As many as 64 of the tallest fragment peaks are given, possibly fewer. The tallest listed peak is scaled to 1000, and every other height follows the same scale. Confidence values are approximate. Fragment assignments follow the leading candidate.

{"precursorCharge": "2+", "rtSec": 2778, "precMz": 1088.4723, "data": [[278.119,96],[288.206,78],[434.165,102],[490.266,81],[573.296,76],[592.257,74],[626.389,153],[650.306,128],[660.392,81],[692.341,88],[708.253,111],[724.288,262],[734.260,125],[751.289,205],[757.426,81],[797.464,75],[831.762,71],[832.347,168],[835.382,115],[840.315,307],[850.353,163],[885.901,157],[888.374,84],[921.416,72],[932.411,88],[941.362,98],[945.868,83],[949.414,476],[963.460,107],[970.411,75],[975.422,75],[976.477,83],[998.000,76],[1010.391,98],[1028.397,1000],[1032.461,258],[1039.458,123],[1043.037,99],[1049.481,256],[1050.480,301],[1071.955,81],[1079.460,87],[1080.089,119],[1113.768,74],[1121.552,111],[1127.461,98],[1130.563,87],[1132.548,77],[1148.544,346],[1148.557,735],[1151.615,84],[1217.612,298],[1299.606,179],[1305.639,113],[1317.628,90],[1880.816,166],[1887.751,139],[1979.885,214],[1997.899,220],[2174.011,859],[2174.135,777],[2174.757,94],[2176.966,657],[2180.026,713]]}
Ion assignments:
278.119	y2 +VC[Carbamidomethyl]
840.315	y7
941.362	y8 +T
1028.397	y9 +S
1127.461	y10 +V
490.266	b5
835.382	b8 +TED
1049.481	b10 +DV
1148.544	b11 +V
1997.899	b19
708.253	y6-NH3
1010.391	y9-H2O
573.296	b6-H2O
932.411	b9-H2O
1880.816	b18-H2O
1979.885	b19-H2O
1079.460	parent-H2O++
434.165	internal DFNG
1050.480	b10 iso1
Likeliest peptide: GVLGYTEDDVVSTDFNGEVC[Carbamidomethyl] - 90%
Modified residues: carbamidomethylation on C20 | Calculated monoisotopic mass: 2174.9314 Da | Explained intensity: 30% | Bonds covered: 8 of 19 | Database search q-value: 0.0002 | From protein: Glyceraldehyde-3-phosphate dehydrogenase A (gapA, P0A9B4) | Residues: 270-289 | Termini: one end was not made by the enzyme | Stretches of unproven order: G1-Y5, T6-D8, D9-V10, D14-E18

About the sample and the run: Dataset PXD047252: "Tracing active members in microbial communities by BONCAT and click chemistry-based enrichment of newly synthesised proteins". Species in the dataset: Saccharomyces cerevisiae and Escherichia coli str. K-12 substr. W3110. Conditions of this sample: extract: newly synthesised protein eluate (amino acid-blocked streptavidin beads). Proteolysis was carried out with trypsin. Acquisition instrument: Bruker Daltonics timsTOF series.